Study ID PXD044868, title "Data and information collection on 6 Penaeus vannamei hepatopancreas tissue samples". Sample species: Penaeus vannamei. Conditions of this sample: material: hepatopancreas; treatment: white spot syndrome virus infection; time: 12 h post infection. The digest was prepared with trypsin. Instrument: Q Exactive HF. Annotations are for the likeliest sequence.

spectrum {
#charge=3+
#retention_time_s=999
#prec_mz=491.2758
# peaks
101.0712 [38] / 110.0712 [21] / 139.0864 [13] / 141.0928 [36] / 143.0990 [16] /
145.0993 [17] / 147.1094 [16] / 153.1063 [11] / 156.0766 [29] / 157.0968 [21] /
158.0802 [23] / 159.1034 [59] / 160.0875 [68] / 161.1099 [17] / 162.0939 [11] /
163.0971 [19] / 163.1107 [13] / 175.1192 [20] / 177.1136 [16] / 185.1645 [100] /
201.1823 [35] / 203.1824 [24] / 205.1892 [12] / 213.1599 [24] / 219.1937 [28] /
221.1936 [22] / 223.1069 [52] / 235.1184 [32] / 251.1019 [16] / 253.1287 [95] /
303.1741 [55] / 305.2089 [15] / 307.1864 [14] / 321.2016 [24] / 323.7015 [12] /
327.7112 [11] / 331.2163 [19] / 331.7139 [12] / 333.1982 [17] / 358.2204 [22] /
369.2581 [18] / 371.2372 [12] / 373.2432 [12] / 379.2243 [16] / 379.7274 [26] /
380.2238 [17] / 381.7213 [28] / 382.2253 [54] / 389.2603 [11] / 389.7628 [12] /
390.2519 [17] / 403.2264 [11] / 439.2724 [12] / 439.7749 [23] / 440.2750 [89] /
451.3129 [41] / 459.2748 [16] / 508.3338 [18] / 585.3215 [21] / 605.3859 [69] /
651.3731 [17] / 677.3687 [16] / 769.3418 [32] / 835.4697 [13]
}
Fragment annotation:
175.1192: y1
303.1741: y2
369.2581: b1(2+)
585.3215: b5(2+)
101.0712: imm. Q
Peptide call: (itraq8)-K(itraq8)AMDDQR (likely, 80%) or something unlisted (unlikely, 20%)
Measured neutral mass: 1470.806 Da